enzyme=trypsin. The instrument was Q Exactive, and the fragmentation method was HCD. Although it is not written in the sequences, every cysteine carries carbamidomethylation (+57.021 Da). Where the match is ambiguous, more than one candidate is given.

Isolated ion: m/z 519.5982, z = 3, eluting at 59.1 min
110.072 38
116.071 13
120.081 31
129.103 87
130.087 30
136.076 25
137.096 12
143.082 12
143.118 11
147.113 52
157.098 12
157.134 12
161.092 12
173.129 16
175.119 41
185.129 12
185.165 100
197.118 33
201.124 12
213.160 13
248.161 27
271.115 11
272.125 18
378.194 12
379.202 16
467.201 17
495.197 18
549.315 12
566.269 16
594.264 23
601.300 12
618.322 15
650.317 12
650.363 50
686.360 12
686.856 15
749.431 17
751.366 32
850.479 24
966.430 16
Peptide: LVGENGHVTGVDMTK (prob. 0.90)
Modified residues: none
Chemical formula: C65H109N19O23S
Theoretical neutral mass: 1555.7664 Da
Matched intensity: 46%
Backbone bonds with an ion: 6 of 14
Interpreted peaks:
110.072 38 imm. H
116.071 13 y2-NH3²⁺
120.081 31 n/a
129.103 87 y1-H2O
130.087 30 y1-NH3
136.076 25 n/a
137.096 12 n/a
143.082 12 n/a
143.118 11 n/a
147.113 52 y1
157.098 12 n/a
157.134 12 n/a
161.092 12 n/a
173.129 16 n/a
175.119 41 n/a
185.129 12 n/a
185.165 100 a2
197.118 33 n/a
201.124 12 n/a
213.160 13 b2
248.161 27 y2
271.115 11 n/a
272.125 18 GVD internal
378.194 12 n/a
379.202 16 y3
467.201 17 n/a
495.197 18 n/a
549.315 12 n/a
566.269 16 n/a
594.264 23 n/a
601.300 12 n/a
618.322 15 n/a
650.317 12 y6
650.363 50 n/a
686.360 12 n/a
686.856 15 n/a
749.431 17 n/a
751.366 32 y7
850.479 24 n/a
966.430 16 n/a